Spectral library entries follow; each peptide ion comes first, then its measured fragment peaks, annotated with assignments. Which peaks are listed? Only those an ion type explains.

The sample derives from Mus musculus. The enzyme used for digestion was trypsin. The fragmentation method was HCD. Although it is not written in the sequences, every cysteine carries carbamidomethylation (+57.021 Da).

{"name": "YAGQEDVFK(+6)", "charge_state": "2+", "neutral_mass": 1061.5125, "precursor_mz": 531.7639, "peak_mz": [101.071, 120.081, 135.122, 136.076, 136.106, 153.133, 186.087, 207.113, 235.108, 245.077, 300.201, 344.145, 399.269, 430.156, 514.297, 643.338, 828.419, 899.453], "h": [3, 6, 3, 100, 6, 6, 6, 35, 9, 2, 12, 2, 7, 2, 3, 2, 10, 7], "assignment": ["Q immonium", "F immonium", "y1-H2O", "Y immonium", "y1-NH3", "y1", "internal-GQ", "a2", "b2", "internal-ED", "y2", "internal-EDV", "y3", "internal-GQED", "y4", "y5", "y7", "y8"]}
Estimated probability: 99%

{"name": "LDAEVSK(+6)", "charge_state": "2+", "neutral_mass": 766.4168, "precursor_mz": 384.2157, "peak_mz": [102.055, 135.122, 136.106, 153.133, 159.076, 173.092, 187.071, 187.107, 201.087, 201.123, 222.154, 229.118, 240.165, 298.103, 300.155, 316.113, 339.233, 415.183, 450.264, 468.276, 539.313, 636.327, 654.339], "h": [7, 63, 42, 51, 18, 5, 43, 4, 43, 58, 27, 34, 100, 4, 7, 80, 53, 6, 4, 17, 44, 7, 67], "assignment": ["E immonium", "y1-H2O", "y1-NH3", "y1", "internal-DA-CO", "internal-AE-CO", "internal-DA", "internal-VS", "internal-AE", "a2", "y2-H2O", "b2", "y2", "internal-DAE-H2O", "b3", "internal-DAE", "y3", "internal-DAEV", "y4-H2O", "y4", "y5", "y6-H2O", "y6"]}
Estimated probability: 99%